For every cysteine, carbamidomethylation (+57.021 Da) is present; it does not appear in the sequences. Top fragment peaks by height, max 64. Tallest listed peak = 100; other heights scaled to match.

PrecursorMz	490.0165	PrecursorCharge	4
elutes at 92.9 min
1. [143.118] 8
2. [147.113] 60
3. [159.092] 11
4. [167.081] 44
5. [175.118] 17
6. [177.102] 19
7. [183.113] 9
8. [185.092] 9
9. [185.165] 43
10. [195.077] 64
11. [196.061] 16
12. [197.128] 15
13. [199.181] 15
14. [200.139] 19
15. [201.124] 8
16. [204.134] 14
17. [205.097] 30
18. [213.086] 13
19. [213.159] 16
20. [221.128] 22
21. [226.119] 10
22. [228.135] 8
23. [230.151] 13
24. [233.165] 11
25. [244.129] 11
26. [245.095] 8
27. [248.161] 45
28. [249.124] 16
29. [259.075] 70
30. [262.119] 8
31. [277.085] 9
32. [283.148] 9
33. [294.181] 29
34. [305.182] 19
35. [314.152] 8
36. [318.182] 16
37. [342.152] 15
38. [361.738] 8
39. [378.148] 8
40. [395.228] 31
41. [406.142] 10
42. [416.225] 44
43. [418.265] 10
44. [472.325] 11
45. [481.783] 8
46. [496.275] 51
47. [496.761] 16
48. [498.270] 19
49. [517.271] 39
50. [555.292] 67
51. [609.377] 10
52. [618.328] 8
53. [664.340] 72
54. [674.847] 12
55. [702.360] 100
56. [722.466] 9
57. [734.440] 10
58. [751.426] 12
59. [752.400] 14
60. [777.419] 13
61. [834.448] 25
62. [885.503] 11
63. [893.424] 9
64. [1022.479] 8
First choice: VIDKDGIHNLENITFTK
P(correct): 0.90
PTMs: none
Monoisotopic mass: 1956.0316 Da
Bond coverage: 7 of 16
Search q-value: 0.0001
Source protein: Proteasome subunit beta type-2 (Psmb2, P40307)
Order not fixed by the main ion series: V1-I2, D3-N9, L10-N12
Peak assignments:
147.113,y1
185.165,a2
213.159,b2
230.151,y2-H2O
248.161,y2
305.182,y5++
395.228,y3
496.275,y4
496.761,b9++
674.847,b12++

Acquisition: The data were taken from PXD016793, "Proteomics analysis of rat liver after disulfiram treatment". The sample was obtained from Rattus norvegicus. Liver homogenized in sodium deoxycholate buffer, reduced/alkylated (TCEP, chloroacetamide), trypsin digested, SDB-RPS StageTip cleanup; nanoLC C18 120 min gradient, Q Exactive HF-X DDA top20 HCD positive mode; MaxQuant LFQ. Sample conditions: strain: Sprague-Dawley; material: liver; treatment: disulfiram; dose: 100 mg/kg body weight; medium: standard diet; time: 12 weeks. Cleavage enzyme: trypsin. Fragmentation type: HCD.